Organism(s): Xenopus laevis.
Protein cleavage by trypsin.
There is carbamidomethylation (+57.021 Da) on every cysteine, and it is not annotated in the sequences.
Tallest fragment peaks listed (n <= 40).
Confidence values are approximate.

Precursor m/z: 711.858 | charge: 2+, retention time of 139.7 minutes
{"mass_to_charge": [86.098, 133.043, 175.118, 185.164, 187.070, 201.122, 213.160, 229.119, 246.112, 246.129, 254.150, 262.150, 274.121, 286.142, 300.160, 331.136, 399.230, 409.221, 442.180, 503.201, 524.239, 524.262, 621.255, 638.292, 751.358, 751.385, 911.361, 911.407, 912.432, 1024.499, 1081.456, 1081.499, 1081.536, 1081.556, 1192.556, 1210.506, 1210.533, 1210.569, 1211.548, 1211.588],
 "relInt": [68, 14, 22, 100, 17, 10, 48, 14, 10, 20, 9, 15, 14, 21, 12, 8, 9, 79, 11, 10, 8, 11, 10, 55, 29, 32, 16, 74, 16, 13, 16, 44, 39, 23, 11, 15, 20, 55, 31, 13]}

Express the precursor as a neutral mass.
Neutral mass: 1421.701 Da; formula: (m/z − 1.00728) × 2.

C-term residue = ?
Arginine (R)

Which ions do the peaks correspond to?
imm. L/I 86.098
imm. C(cam) 133.043
y1 175.118
a2 185.164
internal EG 187.070
internal VE-CO 201.122
b2 213.160
internal VE 229.119
internal LC-CO 246.129
y2 262.150
internal LC 274.121
internal VEG 286.142
internal EGL 300.160
b4 399.230
y3 409.221
internal CIND 503.201
y4 524.239
y5-NH3 621.255
y5 638.292
y6 751.385
y7 911.407
y8 1024.499
y9 1081.499
y10-H2O 1192.556
y10 1210.569
y10 13C 1211.588

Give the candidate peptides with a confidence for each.
IVEGLCINDFSR
Chance of being right: 99%
Other possibilities: none

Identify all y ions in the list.
y1, y2, y3, y4, y5, y6, y7, y8, y9 and y10.

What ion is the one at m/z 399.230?
The peak at m/z 399.230 is the ion b4, which here means the first 4 residues (IVEG), charge 1+.